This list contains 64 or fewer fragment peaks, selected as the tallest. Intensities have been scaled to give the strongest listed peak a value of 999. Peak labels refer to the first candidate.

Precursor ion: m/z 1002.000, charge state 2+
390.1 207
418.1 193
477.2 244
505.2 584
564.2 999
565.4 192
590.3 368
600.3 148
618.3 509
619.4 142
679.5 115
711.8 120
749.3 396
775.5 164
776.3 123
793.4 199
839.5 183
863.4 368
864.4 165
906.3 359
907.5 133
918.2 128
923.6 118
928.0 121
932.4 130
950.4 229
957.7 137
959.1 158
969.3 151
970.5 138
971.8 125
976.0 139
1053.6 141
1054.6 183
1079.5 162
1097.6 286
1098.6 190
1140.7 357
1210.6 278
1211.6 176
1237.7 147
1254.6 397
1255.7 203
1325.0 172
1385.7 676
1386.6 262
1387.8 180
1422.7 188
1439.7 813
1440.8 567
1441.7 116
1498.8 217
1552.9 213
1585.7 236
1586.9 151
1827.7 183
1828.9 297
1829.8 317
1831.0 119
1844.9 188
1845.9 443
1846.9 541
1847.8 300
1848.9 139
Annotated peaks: 564.2 (y4), 793.4 (y6 +ND), 906.3 (y7 +I), 1053.6 (y8 +F), 1140.7 (y9 +S), 1254.6 (y10 +N), 1385.7 (y11 +M), 1498.8 (y12 +I), 1585.7 (y13 +S), 418.1 (b2 +(tmt)-GM), 505.2 (b3 +S), 618.3 (b4 +I), 749.3 (b5 +M), 863.4 (b6 +N), 950.4 (b7 +S), 1097.6 (b8 +F), 1210.6 (b9 +I), 1439.7 (b11 +ND), 1552.9 (b12 +I), 1828.9 (b14 +FE), 600.3 (b4-18), 932.4 (b7-18), 1079.5 (b8-18), 1422.7 (b11-17), 390.1 (a2), 477.2 (a3), 590.3 (a4), 619.4 (b4+i), 864.4 (b6+i), 907.5 (y7+i), 1098.6 (b8+i), 1211.6 (b9+i), 1255.7 (y10+i), 1386.6 (y11+i), 1440.8 (b11+i), 1586.9 (y13+i), 1829.8 (b14+i)
Match: (tmt)-GMSIMNSFINDIFER
Posterior probability: 99%
Modified residues: a TMT 6/10/11-plex tag on the N-terminus | Chemical formula: C85[13C]4H140N21[15N]O26S2 | Explained intensity: 70% | Backbone bonds with an ion: 11 of 14 | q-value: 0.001 | Observed mass: 2001.985 Da

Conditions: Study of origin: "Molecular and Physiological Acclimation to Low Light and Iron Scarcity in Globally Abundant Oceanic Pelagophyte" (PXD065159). Organism: Pelagomonas calceolata. Sample details: strain: CCMP1756; material: cells; medium: Aquil synthetic seawater; mixed conditions: iron replete, deplete and resupply at high and low light, day and night, plus pooled reference; fraction: 10. Enzymatic digestion was performed using trypsin. MS2 spectra: CID, acquired on LTQ Orbitrap Velos. Fragment m/z values are accurate only to about 0.5.